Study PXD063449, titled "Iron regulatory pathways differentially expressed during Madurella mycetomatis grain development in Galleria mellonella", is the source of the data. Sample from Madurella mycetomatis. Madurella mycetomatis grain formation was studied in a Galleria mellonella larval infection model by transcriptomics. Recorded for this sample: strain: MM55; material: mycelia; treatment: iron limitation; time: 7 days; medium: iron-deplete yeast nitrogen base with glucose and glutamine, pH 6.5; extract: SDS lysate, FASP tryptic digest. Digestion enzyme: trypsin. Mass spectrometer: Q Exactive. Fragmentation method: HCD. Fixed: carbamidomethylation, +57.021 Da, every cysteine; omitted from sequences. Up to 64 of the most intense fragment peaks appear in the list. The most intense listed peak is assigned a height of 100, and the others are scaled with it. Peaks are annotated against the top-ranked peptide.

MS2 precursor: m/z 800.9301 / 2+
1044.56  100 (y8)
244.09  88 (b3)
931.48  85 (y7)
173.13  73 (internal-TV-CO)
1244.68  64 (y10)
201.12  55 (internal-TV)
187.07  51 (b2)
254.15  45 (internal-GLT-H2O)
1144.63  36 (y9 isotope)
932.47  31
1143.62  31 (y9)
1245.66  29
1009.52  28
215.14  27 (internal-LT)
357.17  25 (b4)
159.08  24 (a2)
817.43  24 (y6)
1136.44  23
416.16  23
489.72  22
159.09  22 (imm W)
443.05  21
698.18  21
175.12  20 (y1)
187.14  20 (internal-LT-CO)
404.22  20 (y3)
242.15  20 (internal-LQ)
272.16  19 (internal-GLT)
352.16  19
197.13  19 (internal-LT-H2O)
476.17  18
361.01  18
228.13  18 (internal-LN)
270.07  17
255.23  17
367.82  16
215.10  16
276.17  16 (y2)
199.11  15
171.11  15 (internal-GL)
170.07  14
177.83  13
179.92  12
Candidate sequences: {"DAGLTVLNNWLQTR": 0.90}
PTMs: none
Formula: C70H113N21O22
Error: +5.5 ppm
Explained intensity: 71%
Cleavages seen: 10 of 13
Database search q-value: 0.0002
Protein match: Elongation factor 1-beta (MMYC01_202552, A0A175W804)
Species: Madurella mycetomatis
Observed mass: 1599.846 Da